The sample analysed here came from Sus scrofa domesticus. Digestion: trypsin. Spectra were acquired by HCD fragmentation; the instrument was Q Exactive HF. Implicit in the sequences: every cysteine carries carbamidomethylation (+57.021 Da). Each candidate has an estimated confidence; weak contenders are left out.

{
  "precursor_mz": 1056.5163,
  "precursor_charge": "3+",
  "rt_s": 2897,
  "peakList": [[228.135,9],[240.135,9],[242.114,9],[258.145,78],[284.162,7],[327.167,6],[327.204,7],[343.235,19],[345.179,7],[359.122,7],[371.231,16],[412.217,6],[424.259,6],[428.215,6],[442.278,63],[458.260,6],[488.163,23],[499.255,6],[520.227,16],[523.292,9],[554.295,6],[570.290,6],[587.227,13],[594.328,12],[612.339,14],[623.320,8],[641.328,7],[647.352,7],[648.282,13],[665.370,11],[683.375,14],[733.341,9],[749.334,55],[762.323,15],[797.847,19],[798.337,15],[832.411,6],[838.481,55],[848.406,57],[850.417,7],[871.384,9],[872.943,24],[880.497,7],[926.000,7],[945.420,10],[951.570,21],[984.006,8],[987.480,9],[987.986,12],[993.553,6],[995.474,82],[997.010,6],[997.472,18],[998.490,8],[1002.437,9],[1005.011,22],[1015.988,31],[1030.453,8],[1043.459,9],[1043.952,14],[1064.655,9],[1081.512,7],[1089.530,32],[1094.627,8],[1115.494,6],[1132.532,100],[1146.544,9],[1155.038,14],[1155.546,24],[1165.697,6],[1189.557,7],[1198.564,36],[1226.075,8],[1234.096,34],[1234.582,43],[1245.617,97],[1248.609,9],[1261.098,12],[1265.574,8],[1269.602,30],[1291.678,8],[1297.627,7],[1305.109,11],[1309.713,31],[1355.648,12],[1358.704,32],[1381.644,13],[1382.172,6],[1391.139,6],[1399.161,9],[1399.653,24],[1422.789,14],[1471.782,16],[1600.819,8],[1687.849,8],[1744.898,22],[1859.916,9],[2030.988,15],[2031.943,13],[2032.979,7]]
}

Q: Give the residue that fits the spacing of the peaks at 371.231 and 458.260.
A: That is a gap of 87.029, so it matches serine (S) (residue mass 87.032).

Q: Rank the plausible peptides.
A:
#1 SLGLSTAAASMFGNDGSELILHFVTQCNAR [confident]

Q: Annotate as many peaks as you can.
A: 240.135 (b3-H2O); 258.145 (b3); 343.235 (a4); 371.231 (b4); 458.260 (b5); 520.227 (y4); 612.339 (b7-H2O); 623.320 (y10(2+)); 648.282 (y5); 683.375 (b8-H2O); 749.334 (y6); 848.406 (y7); 872.943 (y15(2+)); 987.480 (y17(2+)); 987.986 (y17(2+) iso1); 995.474 (y8); 1015.988 (y18(2+)); 1089.530 (y19(2+)); 1115.494 (y9-NH3); 1132.532 (y9); 1146.544 (y20-NH3(2+)); 1155.038 (y20(2+)); 1155.546 (y20(2+) iso1); 1189.557 (y21-H2O(2+)); 1198.564 (y21(2+)); 1234.096 (y22(2+)); 1245.617 (y10); 1261.098 (y23-NH3(2+)); 1269.602 (y23(2+)); 1305.109 (y24(2+)); 1355.648 (y25(2+)); 1358.704 (y11); 1399.161 (y26(2+)); 1399.653 (y26(2+) iso1); 1471.782 (y12); 1600.819 (y13); 1687.849 (y14); 1744.898 (y15); 1859.916 (y16); 2030.988 (y18)

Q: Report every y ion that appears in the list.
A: y4, y5, y6, y7, y8, y9, y10, y11, y12, y13, y14, y15, y16, y17, y18, y19, y20, y21, y22, y23, y24, y25 and y26.

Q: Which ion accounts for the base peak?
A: The m/z 1132.532 peak is y9, meaning the last 9 residues (HFVTQCNAR), charge 1+.